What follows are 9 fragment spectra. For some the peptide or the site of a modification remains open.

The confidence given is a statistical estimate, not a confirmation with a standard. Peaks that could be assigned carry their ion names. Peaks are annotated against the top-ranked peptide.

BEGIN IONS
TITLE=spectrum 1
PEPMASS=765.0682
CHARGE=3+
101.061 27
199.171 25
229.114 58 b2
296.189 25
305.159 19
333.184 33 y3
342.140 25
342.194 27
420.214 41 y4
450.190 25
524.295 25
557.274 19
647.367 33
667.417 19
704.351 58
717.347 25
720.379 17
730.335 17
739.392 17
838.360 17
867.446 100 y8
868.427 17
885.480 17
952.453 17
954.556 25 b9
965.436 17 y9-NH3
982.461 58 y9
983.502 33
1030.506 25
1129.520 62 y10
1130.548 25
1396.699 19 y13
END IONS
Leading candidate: IDIVTLLEGPIFDYGNISGTR [high]
Mods: none
Precursor error: -7.6 ppm
Protein match: Ankyrin-3 (ANK3, Q12955)
Protein positions: 4164-4184
Precursor neutral mass: 2292.183 Da
Order taken from the database: I1-D2, I3-E8, P10-I11, Y14-I17, G19-R21

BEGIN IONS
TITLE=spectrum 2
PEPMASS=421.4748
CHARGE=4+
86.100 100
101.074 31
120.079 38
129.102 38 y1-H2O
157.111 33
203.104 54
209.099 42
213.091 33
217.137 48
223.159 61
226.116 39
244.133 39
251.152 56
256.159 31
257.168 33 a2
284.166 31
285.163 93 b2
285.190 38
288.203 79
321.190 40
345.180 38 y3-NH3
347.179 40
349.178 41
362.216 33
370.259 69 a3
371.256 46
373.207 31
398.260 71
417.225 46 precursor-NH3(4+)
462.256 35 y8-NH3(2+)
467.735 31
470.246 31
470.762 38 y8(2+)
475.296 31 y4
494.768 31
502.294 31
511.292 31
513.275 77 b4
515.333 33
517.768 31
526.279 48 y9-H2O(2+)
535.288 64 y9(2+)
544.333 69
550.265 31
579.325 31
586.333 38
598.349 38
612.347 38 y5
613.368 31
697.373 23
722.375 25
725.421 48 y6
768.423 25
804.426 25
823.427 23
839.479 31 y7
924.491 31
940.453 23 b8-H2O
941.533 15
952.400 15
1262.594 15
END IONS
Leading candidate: RQLDTETNLHLNTK [very high]
Mods: none
Precursor error: -2.8 ppm
Protein match: Nucleoprotein TPR (TPR, P12270)
Protein positions: 878-891
Precursor neutral mass: 1681.870 Da
Order taken from the database: R1-Q2, L3-D4, L11-K14

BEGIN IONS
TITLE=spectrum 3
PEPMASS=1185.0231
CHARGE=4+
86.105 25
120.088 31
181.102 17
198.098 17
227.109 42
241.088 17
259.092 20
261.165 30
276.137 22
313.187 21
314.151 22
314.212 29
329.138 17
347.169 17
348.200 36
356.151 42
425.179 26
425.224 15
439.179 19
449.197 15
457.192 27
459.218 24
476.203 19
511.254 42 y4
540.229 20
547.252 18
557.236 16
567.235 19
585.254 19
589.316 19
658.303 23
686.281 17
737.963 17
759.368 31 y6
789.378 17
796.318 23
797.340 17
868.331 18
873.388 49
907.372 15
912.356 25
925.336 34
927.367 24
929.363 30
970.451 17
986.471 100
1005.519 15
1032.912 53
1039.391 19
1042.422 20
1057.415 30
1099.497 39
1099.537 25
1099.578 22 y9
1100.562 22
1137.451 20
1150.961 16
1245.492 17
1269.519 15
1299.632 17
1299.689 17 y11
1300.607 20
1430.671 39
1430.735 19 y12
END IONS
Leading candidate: [Acetyl]-PEETQTQDQPM[Oxidation]EEEEVETFAFQAEIAQLMSLIINTFYSNK [low] or [Acetyl]-PEETQTQDQPMEEEEVETFAFQAEIAQLM[Oxidation]SLIINTFYSNK [very low]
Precursor neutral mass: 4736.063 Da

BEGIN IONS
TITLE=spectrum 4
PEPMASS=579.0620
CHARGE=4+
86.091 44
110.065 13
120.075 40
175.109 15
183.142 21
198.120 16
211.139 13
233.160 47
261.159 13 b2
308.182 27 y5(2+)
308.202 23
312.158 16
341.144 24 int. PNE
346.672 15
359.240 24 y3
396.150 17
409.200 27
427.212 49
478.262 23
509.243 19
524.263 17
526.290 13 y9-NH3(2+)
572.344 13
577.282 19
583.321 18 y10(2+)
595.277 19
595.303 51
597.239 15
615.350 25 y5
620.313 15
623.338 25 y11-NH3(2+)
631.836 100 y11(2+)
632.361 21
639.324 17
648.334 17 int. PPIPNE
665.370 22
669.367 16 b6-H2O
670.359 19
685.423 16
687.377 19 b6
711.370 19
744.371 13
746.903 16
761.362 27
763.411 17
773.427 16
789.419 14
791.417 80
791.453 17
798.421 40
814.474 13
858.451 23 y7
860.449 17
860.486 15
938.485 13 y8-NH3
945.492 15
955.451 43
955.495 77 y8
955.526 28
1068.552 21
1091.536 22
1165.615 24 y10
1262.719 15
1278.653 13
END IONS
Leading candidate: FIPLSEPAPVPPIPNEQQLAR [high]
Mods: none
Precursor error: -14.7 ppm
Protein match: COP9 signalosome complex subunit 8 (COPS8, Q99627)
Protein positions: 179-199
Precursor neutral mass: 2312.219 Da
Order taken from the database: F1-I2, P3-E6, P7-V10, P12-I13, N15-E16, L19-R21

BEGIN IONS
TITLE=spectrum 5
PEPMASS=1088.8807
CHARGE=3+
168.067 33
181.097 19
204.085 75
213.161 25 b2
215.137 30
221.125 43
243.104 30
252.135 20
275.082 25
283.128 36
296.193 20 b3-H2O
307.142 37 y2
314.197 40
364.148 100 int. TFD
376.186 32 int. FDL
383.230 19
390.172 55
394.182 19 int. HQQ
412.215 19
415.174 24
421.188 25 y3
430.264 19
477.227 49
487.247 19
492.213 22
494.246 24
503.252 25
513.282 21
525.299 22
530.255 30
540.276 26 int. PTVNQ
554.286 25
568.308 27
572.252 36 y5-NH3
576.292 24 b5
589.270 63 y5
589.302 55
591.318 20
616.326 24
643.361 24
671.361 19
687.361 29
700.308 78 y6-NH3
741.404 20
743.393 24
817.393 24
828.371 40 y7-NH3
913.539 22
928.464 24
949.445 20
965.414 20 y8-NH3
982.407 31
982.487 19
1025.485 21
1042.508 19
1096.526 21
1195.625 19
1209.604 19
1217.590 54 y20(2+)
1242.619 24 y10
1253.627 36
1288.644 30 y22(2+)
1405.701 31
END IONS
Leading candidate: VLTFDLAAPTVNQFLTQYFLHQQPANC[Carbamidomethyl]K [high]
Mods: carbamidomethylation on C27
Precursor error: -7.2 ppm
Protein match: Cyclin-A2 (CCNA2, P20248)
Protein positions: 301-328
Precursor neutral mass: 3263.620 Da
Order taken from the database: V1-L2, T3-D5, P9-Y18, F19-Q23, P24-A25, C27-K28

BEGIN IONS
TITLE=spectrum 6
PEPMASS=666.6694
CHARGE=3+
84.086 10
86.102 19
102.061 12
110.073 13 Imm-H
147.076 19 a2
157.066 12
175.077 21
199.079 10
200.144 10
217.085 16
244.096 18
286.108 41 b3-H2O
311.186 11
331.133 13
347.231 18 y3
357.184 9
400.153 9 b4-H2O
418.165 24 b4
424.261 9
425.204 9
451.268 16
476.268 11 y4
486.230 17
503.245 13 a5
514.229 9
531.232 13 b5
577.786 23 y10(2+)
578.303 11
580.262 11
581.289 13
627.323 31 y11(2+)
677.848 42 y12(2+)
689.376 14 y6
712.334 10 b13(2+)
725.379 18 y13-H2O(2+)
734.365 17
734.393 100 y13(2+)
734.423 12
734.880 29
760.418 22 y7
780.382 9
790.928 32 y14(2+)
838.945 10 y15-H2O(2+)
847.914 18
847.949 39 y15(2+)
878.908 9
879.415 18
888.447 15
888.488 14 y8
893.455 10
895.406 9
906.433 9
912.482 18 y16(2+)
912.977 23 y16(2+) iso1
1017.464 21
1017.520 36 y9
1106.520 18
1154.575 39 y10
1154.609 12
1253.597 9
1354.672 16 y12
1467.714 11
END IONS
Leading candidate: SSENILTVHEQANVESLK [very high]
Mods: none
Precursor error: -10.1 ppm
Protein match: Deoxynucleotidyltransferase terminal-interacting protein 2 (DNTTIP2, Q5QJE6)
Protein positions: 273-290
Precursor neutral mass: 1996.986 Da
Order taken from the database: S16-K18

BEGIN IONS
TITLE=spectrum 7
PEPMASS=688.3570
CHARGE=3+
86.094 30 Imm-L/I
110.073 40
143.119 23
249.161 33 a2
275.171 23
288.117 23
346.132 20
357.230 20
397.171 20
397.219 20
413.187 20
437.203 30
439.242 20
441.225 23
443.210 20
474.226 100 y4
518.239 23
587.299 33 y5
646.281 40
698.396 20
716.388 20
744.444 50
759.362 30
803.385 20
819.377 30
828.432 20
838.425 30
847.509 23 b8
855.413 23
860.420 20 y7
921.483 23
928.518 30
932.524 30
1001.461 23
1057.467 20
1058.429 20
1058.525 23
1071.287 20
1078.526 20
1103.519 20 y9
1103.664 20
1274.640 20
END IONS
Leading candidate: LYSGVLITLENC[Carbamidomethyl]LLPDDK [high]
Mods: carbamidomethylation on C12
Precursor error: -8.0 ppm
Protein match: Cyclin-L2 (CCNL2, Q96S94)
Protein positions: 41-58
Precursor neutral mass: 2062.049 Da
Order taken from the database: L1-T8, E10-N11, C12-L13, P15-K18

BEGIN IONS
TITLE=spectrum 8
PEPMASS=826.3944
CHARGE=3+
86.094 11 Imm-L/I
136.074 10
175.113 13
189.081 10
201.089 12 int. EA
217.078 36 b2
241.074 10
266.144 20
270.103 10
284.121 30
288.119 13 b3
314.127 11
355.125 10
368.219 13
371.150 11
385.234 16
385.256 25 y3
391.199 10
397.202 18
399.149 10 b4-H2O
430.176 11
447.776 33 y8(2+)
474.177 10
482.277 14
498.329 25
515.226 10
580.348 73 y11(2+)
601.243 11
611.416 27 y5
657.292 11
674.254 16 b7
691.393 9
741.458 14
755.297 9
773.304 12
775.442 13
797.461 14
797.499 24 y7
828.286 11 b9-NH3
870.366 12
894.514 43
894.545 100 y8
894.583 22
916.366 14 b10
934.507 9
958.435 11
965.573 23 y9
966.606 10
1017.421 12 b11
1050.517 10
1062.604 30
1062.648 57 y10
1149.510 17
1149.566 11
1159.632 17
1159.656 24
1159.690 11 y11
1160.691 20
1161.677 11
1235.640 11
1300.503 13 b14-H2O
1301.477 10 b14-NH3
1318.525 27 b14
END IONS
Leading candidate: SEAEEGAGNATGEDPPAPGELLPLR [very high]
Mods: none
Precursor error: -4.2 ppm
Protein match: Vertnin (VRTN, Q9H8Y1)
Protein positions: 477-501
Precursor neutral mass: 2476.161 Da
Order taken from the database: S1-E2, E4-A7, G8-A10, G12-D14, G19-E20, P23-R25

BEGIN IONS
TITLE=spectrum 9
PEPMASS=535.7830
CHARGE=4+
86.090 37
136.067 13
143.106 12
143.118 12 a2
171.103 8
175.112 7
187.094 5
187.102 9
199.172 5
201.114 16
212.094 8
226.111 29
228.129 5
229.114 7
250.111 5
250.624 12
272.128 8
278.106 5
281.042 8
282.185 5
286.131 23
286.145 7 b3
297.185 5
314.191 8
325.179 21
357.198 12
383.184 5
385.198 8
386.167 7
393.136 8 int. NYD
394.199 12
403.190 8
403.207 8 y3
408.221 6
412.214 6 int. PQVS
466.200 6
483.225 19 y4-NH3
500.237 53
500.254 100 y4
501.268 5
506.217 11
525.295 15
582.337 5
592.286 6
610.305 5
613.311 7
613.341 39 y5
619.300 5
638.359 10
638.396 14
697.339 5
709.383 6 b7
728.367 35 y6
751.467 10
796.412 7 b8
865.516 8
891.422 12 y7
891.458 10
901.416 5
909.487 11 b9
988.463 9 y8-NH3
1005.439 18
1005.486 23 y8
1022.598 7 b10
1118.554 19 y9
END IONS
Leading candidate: GLDVPQVSLIINYDLPNNR [very high]
Mods: none
Precursor error: -13.8 ppm
Protein match: Eukaryotic initiation factor 4A-III (EIF4A3, P38919)
Protein positions: 340-358
Precursor neutral mass: 2139.103 Da
Order taken from the database: G1-D3, V4-V7, N17-R19

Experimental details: Sample from Homo sapiens. Deep one-shot shotgun proteome profiling of a human induced pluripotent stem cell line using a two-meter monolithic silica C18 capillary column without prefractionation. Measurements were done in triplicate to build a customized protein database; there are no experimental groups. The enzyme used for digestion was trypsin. The spectra were recorded on TripleTOF 5600.